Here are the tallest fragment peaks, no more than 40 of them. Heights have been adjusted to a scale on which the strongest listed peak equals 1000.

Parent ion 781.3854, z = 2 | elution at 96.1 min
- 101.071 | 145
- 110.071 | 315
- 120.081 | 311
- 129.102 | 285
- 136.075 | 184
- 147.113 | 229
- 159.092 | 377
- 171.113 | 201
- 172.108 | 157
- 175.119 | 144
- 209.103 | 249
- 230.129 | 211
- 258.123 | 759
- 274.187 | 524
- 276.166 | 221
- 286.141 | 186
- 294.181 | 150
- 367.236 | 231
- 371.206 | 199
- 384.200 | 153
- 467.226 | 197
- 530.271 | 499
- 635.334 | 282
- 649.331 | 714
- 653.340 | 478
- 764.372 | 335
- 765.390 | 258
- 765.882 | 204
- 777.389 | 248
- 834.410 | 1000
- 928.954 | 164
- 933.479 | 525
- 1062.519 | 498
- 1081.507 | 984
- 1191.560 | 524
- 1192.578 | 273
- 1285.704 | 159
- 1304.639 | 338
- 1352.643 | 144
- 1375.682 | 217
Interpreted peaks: y(1) 175.12, y(2) 274.19, y(5) 649.33, y(6) 777.39, y(7) 834.41, y(8) 933.48, y(9) 1062.52, y(10) 1191.56, y(11) 1304.64, y(12) 1375.68, b(2) 258.12, b(3) 371.21, a(2) 230.13, internal-EVG 286.14, Q immonium 101.07, Y immonium 136.08, W immonium 159.09
Possible peptides:
1) WALEEVGQPYDVR (very high)
Monoisotopic mass: 1560.7573 Da; Share of listed intensity explained: 51%; Backbone bonds with an ion: 10 of 12; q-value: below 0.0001; Residues the ladder does not order: P9-D11

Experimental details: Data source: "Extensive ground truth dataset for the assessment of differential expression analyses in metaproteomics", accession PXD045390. FASP (pure cultures, matrix 1) or S-Trap (matrices 2, 3) lysis and tryptic digestion, C18 desalting; peptides mixed at defined ratios; 1 µg on 75 cm C18 nanoLC, 140 min gradient, Orbitrap Exploris 480 DDA top15. Cleavage enzyme: trypsin. Spectra were acquired by HCD fragmentation; the instrument was Orbitrap Exploris 480.